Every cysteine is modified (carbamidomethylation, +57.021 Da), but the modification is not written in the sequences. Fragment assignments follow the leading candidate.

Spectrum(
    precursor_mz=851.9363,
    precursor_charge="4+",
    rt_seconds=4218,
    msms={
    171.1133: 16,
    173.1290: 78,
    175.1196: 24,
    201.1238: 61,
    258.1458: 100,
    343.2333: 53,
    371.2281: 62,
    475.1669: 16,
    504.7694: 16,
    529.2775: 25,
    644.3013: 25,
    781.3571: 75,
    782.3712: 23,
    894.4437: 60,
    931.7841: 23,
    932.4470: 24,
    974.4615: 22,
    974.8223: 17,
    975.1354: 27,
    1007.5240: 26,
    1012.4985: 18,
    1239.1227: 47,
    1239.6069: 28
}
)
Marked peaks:
ion	m/z
b3	258.1458
a2	173.1290
y7	781.3571
b4	371.2281
b2	201.1238
y8	894.4437
a4	343.2333
y24++	1239.1227
y9	1007.5240
y6	644.3013
y5	529.2775
y1	175.1196
y27+++	931.7841
y29+++	974.4615
GI internal	171.1133
Hits: {"TVGIIGAGQMGSGIAHVCALAGYNVLLHDAAPDR": "90%"}
PTMs: only the fixed ones; Formula: C147H238N44O45S2; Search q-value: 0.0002; Source protein: Hbd, 3-hydroxybutyryl-CoA dehydrogenase (hbd, Q57AT5); Residues whose order the peaks leave open: T1-V2, G6-A7, G8-M10, G11-V25, A30-D33

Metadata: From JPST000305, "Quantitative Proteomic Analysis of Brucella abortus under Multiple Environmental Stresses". The specimen is from Brucella abortus. Digestion: trypsin. The data come from Q Exactive.